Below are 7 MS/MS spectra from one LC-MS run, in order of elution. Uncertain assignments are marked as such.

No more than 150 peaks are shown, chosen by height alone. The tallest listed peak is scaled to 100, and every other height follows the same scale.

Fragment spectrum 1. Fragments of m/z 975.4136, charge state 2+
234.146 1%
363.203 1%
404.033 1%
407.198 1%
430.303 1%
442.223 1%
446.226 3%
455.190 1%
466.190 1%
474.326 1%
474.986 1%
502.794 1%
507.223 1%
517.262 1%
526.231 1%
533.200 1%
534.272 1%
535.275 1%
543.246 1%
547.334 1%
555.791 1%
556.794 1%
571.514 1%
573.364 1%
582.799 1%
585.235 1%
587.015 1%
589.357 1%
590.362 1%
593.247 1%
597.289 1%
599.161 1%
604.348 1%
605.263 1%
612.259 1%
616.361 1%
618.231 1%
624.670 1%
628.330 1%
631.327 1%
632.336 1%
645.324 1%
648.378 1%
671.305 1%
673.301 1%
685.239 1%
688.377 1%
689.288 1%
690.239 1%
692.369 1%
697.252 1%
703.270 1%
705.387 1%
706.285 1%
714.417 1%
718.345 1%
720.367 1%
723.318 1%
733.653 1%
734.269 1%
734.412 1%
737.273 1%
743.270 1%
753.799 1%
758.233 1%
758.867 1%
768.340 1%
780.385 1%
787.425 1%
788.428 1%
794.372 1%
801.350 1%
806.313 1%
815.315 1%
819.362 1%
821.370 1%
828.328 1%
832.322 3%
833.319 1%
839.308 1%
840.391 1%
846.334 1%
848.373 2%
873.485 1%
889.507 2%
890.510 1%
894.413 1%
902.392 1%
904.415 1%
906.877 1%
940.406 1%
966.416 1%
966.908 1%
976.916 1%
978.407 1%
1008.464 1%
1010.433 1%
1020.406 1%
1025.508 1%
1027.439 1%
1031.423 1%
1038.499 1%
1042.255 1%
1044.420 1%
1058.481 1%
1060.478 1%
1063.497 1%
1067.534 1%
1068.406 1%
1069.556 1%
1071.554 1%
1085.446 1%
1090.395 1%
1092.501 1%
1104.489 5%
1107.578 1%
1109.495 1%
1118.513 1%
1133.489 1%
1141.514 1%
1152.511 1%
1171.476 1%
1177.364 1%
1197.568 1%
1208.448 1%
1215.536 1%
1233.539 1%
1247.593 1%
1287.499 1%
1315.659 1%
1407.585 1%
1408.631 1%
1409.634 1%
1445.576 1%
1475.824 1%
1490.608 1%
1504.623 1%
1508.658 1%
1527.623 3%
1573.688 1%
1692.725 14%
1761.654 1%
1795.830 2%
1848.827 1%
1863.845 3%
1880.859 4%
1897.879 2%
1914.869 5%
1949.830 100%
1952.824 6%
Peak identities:
y2: 234.146
y4: 446.226
y5: 517.262
y6: 645.324
y7: 819.362
y10: 1118.513
y12: 1407.585
y13: 1508.658
y15: 1692.725
b6: 543.246
b7: 703.270
b8: 832.322
b14: 1504.623
y7-H2O: 801.350
y8-H2O: 902.392
y13-H2O: 1490.608
b12-H2O: 1287.499
precursor-H2O²⁺: 966.416
precursor: 1949.830
b8 13C: 833.319
Top candidate: AADPSTC(cam)EPTTC(pam)QAPDSK [0.40]

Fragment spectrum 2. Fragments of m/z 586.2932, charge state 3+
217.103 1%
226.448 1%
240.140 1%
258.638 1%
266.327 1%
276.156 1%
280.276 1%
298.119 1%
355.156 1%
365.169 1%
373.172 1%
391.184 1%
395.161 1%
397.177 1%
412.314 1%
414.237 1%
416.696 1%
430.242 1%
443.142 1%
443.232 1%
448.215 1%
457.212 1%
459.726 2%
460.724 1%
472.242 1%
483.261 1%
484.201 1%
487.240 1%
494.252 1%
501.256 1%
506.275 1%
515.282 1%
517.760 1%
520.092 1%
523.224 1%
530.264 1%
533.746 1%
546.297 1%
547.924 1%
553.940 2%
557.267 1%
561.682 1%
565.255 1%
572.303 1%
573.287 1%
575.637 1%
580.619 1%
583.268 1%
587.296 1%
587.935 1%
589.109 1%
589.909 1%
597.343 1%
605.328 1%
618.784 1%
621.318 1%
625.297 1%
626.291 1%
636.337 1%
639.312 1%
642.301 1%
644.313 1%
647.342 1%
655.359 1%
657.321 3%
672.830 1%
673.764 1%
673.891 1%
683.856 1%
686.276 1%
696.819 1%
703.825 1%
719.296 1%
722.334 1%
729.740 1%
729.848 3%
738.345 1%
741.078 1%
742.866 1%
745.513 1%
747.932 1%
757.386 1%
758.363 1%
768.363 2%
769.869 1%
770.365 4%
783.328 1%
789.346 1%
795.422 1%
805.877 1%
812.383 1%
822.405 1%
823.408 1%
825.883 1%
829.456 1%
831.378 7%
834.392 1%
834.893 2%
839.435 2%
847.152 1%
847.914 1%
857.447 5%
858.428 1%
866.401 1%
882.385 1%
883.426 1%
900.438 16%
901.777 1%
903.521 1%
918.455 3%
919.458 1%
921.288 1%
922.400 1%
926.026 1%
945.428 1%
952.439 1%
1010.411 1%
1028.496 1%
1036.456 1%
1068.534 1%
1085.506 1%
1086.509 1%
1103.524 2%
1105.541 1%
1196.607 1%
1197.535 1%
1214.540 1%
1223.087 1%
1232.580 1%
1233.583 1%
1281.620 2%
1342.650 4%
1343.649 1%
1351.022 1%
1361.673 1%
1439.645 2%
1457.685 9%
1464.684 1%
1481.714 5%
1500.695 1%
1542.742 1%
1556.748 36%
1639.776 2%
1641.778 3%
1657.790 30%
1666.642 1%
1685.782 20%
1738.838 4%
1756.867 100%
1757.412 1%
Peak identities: nothing assigned
Top candidate: none found

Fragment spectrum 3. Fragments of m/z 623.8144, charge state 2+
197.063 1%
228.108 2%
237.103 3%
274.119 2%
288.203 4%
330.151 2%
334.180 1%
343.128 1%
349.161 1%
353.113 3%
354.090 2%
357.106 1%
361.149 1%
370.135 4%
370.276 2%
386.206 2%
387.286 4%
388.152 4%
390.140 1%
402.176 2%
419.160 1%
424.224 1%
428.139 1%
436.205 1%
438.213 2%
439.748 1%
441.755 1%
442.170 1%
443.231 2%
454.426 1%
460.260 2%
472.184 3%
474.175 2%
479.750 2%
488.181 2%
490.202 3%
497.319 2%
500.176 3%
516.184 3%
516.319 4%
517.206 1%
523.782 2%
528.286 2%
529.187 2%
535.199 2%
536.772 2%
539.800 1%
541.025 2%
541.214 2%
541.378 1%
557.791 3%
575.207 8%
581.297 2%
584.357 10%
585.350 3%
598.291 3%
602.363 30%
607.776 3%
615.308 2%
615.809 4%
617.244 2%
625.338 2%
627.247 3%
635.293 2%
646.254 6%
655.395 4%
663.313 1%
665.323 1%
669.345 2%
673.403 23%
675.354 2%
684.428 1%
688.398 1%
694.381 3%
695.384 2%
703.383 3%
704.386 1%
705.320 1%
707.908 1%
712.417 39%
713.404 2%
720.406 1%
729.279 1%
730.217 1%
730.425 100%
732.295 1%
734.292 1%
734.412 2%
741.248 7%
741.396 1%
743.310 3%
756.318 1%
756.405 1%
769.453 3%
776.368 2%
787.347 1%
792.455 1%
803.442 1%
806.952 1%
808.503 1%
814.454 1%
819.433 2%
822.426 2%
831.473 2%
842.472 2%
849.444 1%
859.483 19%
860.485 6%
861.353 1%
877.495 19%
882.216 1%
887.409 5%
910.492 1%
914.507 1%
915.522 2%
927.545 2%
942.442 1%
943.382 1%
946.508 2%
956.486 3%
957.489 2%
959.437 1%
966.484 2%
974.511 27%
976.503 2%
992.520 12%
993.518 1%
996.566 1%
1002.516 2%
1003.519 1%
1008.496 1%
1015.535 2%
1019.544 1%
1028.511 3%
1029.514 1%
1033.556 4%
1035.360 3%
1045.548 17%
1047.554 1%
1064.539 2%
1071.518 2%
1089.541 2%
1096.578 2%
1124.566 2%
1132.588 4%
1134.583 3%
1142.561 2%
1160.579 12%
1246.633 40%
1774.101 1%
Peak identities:
y2: 288.203
y5: 602.363
y6: 673.403
y7: 730.425
y8: 877.495
y9: 974.511
y10: 1045.548
y11: 1132.588
b4: 370.135
b5: 517.206
b8: 732.295
b10: 959.437
y4-H2O: 497.319
y5-H2O: 584.357
y6-H2O: 655.395
y7-H2O: 712.417
y7-NH3: 713.404
y8-H2O: 859.483
y10-NH3: 1028.511
y11-H2O²⁺: 557.791
b4-NH3: 353.113
b5-NH3: 500.176
precursor-NH3²⁺: 615.308
internal ASQV: 386.206
y8-H2O 13C: 860.485
y10-NH3 13C: 1029.514
Top candidate: NSAD(-h2o)FGASQVLR [0.85]
Precursor error: +3.2 ppm

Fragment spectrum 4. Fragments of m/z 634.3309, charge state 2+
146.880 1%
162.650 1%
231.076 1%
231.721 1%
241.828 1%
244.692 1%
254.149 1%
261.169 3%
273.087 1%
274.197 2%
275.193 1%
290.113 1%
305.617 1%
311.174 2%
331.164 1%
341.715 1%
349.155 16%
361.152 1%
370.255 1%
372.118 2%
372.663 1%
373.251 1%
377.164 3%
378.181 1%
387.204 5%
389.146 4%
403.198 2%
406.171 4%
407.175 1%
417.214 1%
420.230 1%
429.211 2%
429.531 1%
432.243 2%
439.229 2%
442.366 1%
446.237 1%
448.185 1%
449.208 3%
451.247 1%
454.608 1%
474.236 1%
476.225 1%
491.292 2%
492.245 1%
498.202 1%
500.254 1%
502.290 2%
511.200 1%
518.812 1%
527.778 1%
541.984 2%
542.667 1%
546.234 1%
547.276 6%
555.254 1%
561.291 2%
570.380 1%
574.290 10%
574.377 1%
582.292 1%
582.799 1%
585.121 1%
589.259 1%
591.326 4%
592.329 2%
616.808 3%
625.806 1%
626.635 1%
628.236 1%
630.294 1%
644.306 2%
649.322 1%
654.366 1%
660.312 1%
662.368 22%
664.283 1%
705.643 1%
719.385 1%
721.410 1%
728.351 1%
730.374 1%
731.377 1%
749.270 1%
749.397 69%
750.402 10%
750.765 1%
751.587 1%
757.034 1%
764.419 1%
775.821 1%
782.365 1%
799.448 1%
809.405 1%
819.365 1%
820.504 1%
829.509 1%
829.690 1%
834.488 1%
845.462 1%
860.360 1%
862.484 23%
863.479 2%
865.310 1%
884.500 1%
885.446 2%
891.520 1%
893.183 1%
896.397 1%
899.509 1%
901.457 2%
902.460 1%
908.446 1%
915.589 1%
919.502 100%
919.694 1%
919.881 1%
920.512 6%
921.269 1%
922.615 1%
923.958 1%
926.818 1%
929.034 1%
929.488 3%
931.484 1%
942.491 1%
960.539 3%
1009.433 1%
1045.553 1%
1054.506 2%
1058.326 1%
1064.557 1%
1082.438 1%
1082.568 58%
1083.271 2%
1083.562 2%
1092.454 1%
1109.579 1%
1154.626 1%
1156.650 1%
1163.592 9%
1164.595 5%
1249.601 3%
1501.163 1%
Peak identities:
y3: 373.251
y4: 591.326
y5: 662.368
y6: 749.397
y7: 862.484
y8: 919.502
y9: 1082.568
b3: 349.155
b4: 406.171
y7-NH3: 845.462
y8-H2O²⁺: 451.247
y9-H2O: 1064.557
b4-NH3: 389.146
b6-NH3: 589.259
b7-NH3: 660.312
a4: 378.181
precursor-NH3²⁺: 625.806
internal AW(diox): 290.113
internal W(diox)VV: 417.214
b4 13C: 407.175
y4 13C: 592.329
y6 13C: 750.402
y8 13C: 920.512
y9 13C: 1083.562
Top candidate: NAYGLSAW(diox)VVR [0.85]
Precursor error: +9.1 ppm

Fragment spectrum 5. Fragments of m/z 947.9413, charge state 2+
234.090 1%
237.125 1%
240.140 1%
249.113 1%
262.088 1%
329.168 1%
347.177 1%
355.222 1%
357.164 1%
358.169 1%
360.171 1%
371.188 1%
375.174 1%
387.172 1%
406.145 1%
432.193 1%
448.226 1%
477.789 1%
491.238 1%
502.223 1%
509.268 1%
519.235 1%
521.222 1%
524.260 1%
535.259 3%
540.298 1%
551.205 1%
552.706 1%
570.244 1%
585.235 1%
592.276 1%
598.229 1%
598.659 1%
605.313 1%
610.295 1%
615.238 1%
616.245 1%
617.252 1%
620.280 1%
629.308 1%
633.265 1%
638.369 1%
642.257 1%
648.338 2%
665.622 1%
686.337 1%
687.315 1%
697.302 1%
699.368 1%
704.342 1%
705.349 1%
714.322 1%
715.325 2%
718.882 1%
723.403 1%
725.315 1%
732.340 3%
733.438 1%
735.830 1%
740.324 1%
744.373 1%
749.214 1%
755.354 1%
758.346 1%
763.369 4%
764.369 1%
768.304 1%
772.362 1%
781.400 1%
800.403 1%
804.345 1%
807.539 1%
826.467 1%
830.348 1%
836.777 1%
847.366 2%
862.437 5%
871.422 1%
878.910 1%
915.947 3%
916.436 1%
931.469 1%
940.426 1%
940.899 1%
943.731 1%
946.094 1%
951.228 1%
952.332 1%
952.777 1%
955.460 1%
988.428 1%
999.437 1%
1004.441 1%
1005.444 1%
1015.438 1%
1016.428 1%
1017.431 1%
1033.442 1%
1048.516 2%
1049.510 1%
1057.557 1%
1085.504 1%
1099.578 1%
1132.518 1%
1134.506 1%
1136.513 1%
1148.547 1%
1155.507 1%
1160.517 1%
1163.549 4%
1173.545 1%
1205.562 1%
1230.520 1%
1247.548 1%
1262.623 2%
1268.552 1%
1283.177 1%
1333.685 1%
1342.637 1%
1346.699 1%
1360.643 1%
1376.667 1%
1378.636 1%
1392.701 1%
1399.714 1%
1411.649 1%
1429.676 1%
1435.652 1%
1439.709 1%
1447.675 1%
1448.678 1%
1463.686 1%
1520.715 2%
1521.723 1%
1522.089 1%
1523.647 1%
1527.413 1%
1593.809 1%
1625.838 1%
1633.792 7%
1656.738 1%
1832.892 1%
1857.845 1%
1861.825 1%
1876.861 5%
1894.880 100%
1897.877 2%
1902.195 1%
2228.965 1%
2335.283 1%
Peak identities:
y4: 448.226
y5: 535.259
y6: 648.338
y7: 763.369
y8: 862.437
y9: 1048.516
y10: 1163.549
y11: 1262.623
y12: 1376.667
y13: 1463.686
y14: 1520.715
y15: 1633.792
b2: 262.088
b3: 375.174
b4: 432.193
b5: 519.235
b6: 633.265
b7: 732.340
b8: 847.366
b9: 1033.442
b10: 1132.518
b11: 1247.548
b12: 1360.643
b13: 1447.675
y7-CH4SO: 699.368
b3-H2O: 357.164
b6-NH3: 616.245
b7-H2O: 714.322
b8-NH3: 830.348
b9-H2O: 1015.438
b9-NH3: 1016.428
b11-NH3: 1230.520
b12-H2O: 1342.637
a2: 234.090
a3: 347.177
a7: 704.342
precursor-CH4SO²⁺: 915.947
precursor: 1894.880
b3-H2O 13C: 358.169
b6-NH3 13C: 617.252
y7 13C: 764.369
b9-NH3 13C: 1017.431
y9 13C: 1049.510
b13 13C: 1448.678
y14 13C: 1521.723
Top candidate: C(pam)SIGSNVDWVDLSGPM(ox)K [0.70]

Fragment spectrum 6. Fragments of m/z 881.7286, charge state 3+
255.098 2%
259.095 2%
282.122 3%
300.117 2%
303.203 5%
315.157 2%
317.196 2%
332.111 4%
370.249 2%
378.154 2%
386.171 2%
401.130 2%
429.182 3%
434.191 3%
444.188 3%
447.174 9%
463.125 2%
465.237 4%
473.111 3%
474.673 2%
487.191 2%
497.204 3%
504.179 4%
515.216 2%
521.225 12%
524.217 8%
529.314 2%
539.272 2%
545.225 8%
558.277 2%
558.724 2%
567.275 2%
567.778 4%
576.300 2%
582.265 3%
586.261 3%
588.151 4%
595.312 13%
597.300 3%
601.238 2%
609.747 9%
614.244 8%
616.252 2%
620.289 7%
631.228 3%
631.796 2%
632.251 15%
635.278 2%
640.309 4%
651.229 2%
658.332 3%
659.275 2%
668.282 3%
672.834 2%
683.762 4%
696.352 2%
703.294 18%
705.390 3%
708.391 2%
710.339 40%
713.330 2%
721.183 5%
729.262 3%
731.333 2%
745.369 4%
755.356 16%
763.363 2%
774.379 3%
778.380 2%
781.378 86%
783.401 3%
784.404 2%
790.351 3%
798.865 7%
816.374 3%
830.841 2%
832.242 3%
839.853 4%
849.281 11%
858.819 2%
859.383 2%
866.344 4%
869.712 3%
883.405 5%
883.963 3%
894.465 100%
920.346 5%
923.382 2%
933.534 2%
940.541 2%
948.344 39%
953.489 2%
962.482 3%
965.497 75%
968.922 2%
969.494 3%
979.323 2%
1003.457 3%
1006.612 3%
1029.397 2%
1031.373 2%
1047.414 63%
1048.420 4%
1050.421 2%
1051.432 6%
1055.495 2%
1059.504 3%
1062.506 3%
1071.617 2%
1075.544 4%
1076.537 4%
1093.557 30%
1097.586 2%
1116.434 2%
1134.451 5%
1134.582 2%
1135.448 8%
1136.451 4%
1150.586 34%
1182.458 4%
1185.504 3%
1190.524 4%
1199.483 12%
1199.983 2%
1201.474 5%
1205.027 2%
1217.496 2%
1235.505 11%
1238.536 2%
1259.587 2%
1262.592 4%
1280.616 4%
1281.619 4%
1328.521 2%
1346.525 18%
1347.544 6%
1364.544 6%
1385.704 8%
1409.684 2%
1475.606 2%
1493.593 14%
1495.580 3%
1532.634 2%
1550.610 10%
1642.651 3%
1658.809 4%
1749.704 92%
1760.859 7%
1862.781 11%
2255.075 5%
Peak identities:
y3: 303.203
y5: 595.312
y6: 710.339
y7: 781.378
y8: 894.465
y9: 965.497
y10: 1093.557
y11: 1150.586
y12²⁺: 640.309
y14²⁺: 755.356
y15²⁺: 798.865
b6: 721.183
b7: 849.281
b8: 948.344
b8²⁺: 474.673
b9: 1047.414
b9²⁺: 524.217
b10: 1134.451
b11: 1235.505
b12: 1364.544
b13: 1493.593
b14: 1550.610
b15²⁺: 839.853
b16: 1749.704
b17: 1862.781
b22²⁺: 1199.483
y7-H2O: 763.363
y10-H2O: 1075.544
y11-NH3²⁺: 567.275
y12-NH3: 1262.592
y12-NH3²⁺: 631.796
y15-NH3²⁺: 790.351
y18-NH3²⁺: 953.489
b4-H2O: 473.111
b5-H2O: 588.151
b7-NH3: 832.242
b9-H2O: 1029.397
b9-H2O²⁺: 515.216
b10-H2O: 1116.434
b10-H2O²⁺: 558.724
b11-H2O: 1217.496
b11-NH3²⁺: 609.747
b12-H2O: 1346.525
b15-H2O²⁺: 830.841
b16-H2O²⁺: 866.344
b17-NH3²⁺: 923.382
internal EE: 259.095
internal TDD: 332.111
internal EGQA: 386.171
internal STEE: 447.174
b9 13C: 1048.420
b22²⁺ 13C: 1199.983
Top candidate: C(pyrocam)DMTDDKVVSTEEGQALADEYGVK [0.70]

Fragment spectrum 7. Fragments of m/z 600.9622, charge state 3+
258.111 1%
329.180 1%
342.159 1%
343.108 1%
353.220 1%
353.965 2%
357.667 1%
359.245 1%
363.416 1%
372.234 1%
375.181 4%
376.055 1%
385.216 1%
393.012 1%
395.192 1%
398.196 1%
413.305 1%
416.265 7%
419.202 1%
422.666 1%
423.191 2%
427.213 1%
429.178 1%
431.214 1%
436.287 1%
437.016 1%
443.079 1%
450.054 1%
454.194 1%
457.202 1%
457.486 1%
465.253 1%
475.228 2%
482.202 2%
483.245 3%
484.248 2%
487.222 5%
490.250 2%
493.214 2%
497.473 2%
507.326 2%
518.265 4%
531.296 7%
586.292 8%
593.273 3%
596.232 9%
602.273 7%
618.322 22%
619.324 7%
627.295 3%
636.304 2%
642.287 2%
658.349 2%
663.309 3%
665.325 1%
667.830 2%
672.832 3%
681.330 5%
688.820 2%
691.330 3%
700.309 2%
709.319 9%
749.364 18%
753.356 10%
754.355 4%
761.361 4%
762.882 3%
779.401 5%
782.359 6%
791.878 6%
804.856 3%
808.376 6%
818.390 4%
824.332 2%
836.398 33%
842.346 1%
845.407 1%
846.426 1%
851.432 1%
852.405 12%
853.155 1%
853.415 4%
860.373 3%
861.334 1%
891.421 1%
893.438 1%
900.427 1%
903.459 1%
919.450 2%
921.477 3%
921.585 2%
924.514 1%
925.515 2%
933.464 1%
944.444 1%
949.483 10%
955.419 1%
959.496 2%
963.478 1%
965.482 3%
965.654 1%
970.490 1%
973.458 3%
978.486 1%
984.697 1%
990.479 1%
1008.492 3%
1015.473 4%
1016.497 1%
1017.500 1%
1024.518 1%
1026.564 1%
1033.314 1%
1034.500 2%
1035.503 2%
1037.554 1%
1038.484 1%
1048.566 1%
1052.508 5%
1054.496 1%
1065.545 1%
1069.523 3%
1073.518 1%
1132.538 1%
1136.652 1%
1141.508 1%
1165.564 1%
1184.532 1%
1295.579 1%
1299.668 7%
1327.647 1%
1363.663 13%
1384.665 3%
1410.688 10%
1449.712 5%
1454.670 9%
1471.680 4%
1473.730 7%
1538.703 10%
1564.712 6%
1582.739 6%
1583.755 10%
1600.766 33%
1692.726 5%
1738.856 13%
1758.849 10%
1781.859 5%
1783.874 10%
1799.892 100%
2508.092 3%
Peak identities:
y3: 359.245
y4: 416.265
y5: 531.296
y6: 618.322
y7: 749.364
y7²⁺: 375.181
y8: 836.398
y9: 949.483
y10: 1048.566
y15: 1600.766
b3: 329.180
b8: 852.405
b9: 965.482
b10: 1052.508
y8-H2O: 818.390
y14-H2O: 1454.670
y15-H2O: 1582.739
y15-NH3: 1583.755
y15-H2O²⁺: 791.878
b10-H2O: 1034.500
b11-H2O: 1165.564
b15-NH3: 1538.703
y6 13C: 619.324
b8 13C: 853.415
b10-H2O 13C: 1035.503
Top candidate: SLQETGIVLSMSDGIAR, carrying an aluminium ion in place of three protons (+23.958 Da) at an undetermined site [0.40]

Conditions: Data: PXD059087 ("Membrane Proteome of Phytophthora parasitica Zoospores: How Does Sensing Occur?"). Taxon: Phytophthora nicotianae. Conditions of this sample: material: zoospore flagella membrane fraction; time: zoospore stage; medium: V8 liquid medium, then 2% water agar for 7 days, zoospores released in water; extract: membrane-enriched (Mem-PER), SDS-PAGE gel band in-gel tryptic digest. Protease used: trypsin. The experiment used timsTOF Pro as its mass spectrometer.